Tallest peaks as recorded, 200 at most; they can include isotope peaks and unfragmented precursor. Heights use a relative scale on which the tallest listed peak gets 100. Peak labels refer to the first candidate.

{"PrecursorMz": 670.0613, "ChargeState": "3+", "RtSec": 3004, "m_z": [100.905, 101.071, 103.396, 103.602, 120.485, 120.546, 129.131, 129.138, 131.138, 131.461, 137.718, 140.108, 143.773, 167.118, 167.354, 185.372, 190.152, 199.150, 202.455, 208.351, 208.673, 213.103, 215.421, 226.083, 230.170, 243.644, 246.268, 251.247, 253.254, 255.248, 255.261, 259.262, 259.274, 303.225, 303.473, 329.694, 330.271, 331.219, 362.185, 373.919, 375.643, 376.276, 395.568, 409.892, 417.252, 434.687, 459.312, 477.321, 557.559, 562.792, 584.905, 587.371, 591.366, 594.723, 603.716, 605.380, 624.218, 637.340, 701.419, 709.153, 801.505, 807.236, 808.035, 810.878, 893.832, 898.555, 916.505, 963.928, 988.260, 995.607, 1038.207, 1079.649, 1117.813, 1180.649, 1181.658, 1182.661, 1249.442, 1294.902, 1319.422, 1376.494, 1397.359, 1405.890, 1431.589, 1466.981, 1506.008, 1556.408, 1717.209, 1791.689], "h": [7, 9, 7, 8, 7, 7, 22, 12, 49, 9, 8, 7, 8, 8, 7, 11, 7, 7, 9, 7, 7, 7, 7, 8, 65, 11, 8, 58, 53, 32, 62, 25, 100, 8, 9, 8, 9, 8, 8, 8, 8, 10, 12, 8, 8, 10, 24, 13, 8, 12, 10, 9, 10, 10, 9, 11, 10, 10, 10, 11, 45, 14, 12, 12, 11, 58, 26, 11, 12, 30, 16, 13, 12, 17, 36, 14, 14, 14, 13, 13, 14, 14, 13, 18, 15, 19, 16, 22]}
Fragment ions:
y1 376.276
y2 477.321
y3 605.380
y5 801.505
y6 898.555
y7 995.607
b2 459.312
b3 587.371
b4 701.419
b6 916.505
a1 330.271
immonium Q 101.071
tag ion 230.170
reporter 129.131
reporter 129.138
reporter 131.138
Best candidate: K(+229.16)TQNTNPPPPVQTK(+229.16) (95%)
Formula: C83[13C]8H152N22[15N]2O26 | Monoisotopic mass: 2007.1519 Da | Mass error: +5.1 ppm | Share of listed intensity explained: 28% | Bonds covered: 10 of 13 | Protein: Stromal membrane-associated protein (MGAL_10B069928, A0A8B6GB04) | Residues: 185-198 | Observed mass: 2007.162 Da

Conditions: Source organism: Mytilus galloprovincialis. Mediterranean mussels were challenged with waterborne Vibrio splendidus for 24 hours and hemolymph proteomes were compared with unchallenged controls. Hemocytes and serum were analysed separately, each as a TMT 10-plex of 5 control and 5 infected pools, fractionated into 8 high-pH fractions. Sample details: run type: fraction series; material: hemocytes; tmt mix: 5 control and 5 Vibrio splendidus infected pools; fraction: high pH fraction 5. Proteolysis was carried out with trypsin. The instrument was LTQ Orbitrap Elite.